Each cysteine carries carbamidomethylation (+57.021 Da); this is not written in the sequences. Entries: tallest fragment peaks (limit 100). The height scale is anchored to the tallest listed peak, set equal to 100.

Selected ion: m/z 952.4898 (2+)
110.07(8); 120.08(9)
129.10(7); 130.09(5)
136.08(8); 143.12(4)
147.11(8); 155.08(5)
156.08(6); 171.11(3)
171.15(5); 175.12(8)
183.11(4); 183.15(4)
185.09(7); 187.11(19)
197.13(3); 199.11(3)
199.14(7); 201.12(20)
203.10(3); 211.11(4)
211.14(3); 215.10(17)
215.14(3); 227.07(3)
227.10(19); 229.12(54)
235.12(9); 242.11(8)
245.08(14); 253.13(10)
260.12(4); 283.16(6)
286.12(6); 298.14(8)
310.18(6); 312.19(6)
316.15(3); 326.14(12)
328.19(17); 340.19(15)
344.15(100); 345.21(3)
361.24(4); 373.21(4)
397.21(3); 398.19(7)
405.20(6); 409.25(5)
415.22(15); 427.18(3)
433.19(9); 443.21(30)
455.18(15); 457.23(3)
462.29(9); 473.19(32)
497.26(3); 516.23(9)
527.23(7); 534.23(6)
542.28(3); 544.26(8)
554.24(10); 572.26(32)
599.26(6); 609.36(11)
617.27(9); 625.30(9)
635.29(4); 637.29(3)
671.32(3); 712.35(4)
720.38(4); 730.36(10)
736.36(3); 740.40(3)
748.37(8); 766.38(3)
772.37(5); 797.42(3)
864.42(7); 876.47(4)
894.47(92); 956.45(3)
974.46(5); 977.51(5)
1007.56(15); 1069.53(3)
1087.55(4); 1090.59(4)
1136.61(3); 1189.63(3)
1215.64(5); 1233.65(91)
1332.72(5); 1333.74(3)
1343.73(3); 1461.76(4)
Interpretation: VEDVEVPEIPGMFTTLK [99%]
Formula: C86H138N18O28S
Calculated monoisotopic mass: 1902.9649 Da
Error: +0.1 ppm
Share of listed intensity explained: 74%
Bond coverage: 14 of 16
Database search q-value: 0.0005
Observed mass: 1902.965 Da
Order not fixed by the main ion series: V1-E2, T15-L16
Assignments:
- 344.15: b3
- 894.47: y8
- 1233.65: y11
- 229.12: b2
- 473.19: int EDVE
- 572.26: b5
- 443.21: b4
- 201.12: a2
- 187.11: int DV-CO
- 227.10: int PE
- 328.19: int VEV
- 215.10: int DV
- 415.22: a4
- 1007.56: y9
- 340.19: int PEI
- 245.08: int ED
- 326.14: b3-H2O
- 609.36: y5
- 554.24: b5-H2O
- 120.08: immonium F
- 433.19: int PGMF
- 462.29: y4
- 625.30: int PEIPGM
- 544.26: a5
- 147.11: y1
- 129.10: y1-H2O
- 185.09: int TT-H2O
- 286.12: int PGM
- 310.18: int VEV-H2O
- 155.08: int PG
- 1332.72: y12
- 130.09: y1-NH3
- 1215.64: y11-H2O
- 361.24: y3
- 211.11: b2-H2O
- 1461.76: y13
- 876.47: y8-H2O
- 183.15: int IP-CO
- 635.29: int PGMFTT
- 316.15: a3
- 671.32: b6
- 199.11: int PE-CO
- 397.21: int EIPG
- 197.13: int VP
- 211.14: int IP
- 215.14: int TL
- 203.10: int TT
- 797.42: y7
- 1136.61: y10
- 227.07: int ED-H2O
- 740.40: y6

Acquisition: The study's record names Spodoptera frugiperda and Trichoplusia ni. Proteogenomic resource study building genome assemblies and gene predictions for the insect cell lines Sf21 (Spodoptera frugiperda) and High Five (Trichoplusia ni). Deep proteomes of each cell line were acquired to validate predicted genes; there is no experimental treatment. Sample details: strain: Sf21; material: cells; extract: tryptic peptides, high pH reversed-phase prefractionated; method: MaxQuant Andromeda peak list, HCD FTMS. Protease used: trypsin. Multiply charged fragments may be listed at their singly charged m/z, since the data were charge-deconvoluted.